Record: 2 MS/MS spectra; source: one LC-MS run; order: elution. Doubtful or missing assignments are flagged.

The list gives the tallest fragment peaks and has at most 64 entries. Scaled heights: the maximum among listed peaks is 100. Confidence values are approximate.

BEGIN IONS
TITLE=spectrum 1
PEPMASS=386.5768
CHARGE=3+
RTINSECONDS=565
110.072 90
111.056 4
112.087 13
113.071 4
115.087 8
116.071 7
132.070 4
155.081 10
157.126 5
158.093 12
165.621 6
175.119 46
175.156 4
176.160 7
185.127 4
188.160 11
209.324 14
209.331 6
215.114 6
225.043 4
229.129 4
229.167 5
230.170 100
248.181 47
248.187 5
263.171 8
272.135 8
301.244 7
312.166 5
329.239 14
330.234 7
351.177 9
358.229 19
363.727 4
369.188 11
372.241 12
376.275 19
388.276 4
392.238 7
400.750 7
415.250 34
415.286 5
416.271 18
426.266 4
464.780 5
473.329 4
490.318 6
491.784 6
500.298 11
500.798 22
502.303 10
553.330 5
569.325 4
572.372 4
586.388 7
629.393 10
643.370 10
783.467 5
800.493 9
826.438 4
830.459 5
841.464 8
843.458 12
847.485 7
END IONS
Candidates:
  (+229.16)-QGPGGK(+229.16)R	toss-up, 60%
  anything else	toss-up, 40%
Peak annotations:
175.119 y1
372.241 y5²⁺
800.493 y6
400.750 y6²⁺
358.229 b1
415.250 b2
569.325 b4
158.093 y1-NH3
572.372 y3-NH3
629.393 y4-NH3
363.727 y5-NH3²⁺
783.467 y6-NH3
392.238 y6-NH3²⁺
330.234 a1
112.087 imm R-NH3
230.170 cleaved tag

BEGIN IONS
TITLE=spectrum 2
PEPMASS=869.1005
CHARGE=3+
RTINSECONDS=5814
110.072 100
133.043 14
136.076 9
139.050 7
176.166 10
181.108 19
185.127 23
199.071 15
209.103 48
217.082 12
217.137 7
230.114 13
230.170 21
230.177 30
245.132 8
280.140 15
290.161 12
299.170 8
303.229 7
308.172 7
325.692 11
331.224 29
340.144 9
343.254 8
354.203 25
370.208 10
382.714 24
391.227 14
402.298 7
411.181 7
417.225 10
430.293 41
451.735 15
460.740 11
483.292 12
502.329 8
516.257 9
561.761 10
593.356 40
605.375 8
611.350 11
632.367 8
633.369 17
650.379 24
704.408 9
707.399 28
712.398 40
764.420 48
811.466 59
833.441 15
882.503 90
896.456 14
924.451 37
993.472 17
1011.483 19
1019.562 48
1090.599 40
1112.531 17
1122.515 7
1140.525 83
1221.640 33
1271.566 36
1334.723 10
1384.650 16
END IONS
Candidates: unknown

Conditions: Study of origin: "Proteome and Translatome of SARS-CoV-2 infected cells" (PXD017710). The sample derives from Homo sapiens. Methanol/chloroform precipitation, urea lysis, LysC/trypsin digestion, C18 SepPak desalting, TMT labelling, pooling, high-pH reversed-phase fractionation (8 fractions); Q Exactive HF. Sample details: run type: fraction series; material: cells; fraction: 6. Proteins were digested with trypsin. Mass spectrometer: Q Exactive HF. Fragmentation method: HCD.